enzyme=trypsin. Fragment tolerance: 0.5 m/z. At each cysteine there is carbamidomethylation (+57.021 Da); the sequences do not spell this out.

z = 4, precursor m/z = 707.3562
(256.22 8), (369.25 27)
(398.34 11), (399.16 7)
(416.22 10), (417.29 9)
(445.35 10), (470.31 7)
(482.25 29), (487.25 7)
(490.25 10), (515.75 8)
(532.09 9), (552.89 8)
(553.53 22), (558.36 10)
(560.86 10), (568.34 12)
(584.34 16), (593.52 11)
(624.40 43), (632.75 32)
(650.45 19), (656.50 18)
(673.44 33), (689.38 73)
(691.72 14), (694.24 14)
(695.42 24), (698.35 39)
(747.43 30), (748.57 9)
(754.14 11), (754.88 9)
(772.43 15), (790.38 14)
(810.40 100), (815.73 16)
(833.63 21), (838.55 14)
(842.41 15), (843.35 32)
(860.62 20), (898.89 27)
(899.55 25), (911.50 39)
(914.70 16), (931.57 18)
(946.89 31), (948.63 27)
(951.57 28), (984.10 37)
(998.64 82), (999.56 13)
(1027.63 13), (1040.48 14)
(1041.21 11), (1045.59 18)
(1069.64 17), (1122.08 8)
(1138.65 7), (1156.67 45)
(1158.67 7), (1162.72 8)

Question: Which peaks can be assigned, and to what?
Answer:
- y4, 470.31
- y5, 584.34
- y6, 747.43
- y7, 860.62
- y8, 931.57
- y9^2+, 515.75
- b8^2+, 490.25
- b17^2+, 898.89
- b18^2+, 948.63
- b18^3+, 632.75
- b19^2+, 984.10
- b19^3+, 656.50
- b20^2+, 1040.48
- b21^2+, 1122.08
- b24^3+, 843.35
- b16^2+ or y7-H2O, 842.41
- y6 isotope, 748.57

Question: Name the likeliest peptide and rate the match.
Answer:
1) DK(+8)EGHIYQDSSIGTGSIVAIYNAVDR(+10) (prob. 0.99)

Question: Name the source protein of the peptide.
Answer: 2-isopropylmalate synthase (leuA, A6QIQ3), residues 413 to 438.

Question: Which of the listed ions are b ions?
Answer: b8, b17, b18, b19, b20, b21 and b24.

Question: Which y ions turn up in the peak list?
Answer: y4, y5, y6, y7, y8 and y9.